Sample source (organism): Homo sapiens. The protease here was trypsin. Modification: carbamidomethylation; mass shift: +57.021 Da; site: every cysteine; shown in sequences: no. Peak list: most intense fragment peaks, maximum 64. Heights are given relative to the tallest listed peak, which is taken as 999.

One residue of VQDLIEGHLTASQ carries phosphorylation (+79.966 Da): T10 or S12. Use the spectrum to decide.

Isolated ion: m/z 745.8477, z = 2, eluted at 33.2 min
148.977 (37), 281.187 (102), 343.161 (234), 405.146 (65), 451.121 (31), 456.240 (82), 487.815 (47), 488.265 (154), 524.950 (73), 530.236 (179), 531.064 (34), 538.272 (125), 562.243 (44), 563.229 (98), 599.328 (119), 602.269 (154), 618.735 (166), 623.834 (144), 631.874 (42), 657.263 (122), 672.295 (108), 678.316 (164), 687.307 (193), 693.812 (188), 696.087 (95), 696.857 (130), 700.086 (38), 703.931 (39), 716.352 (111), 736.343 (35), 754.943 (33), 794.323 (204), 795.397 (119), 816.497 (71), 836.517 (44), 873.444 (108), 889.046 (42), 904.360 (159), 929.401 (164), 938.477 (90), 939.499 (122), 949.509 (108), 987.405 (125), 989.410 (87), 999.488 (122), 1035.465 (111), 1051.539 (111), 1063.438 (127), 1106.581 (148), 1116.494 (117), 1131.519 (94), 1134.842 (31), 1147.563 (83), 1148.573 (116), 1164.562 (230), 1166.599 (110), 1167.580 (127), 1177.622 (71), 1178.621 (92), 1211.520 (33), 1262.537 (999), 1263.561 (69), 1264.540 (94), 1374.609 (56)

On the basis of b10 at 1106.581 and b11 at 1177.622, the site that fits is S12, not T10. Site = S12; peptide = VQDLIEGHLTAS[+79.9663]Q.

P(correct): 99%
Peak identities:
ion	m/z
b3	343.161
y12-18(2+)	687.307
y8-18	904.360
b10	1106.581
prec-98(2+)	696.857
b11 iso1	1178.621
b4	456.240
b11	1177.622
y11	1263.561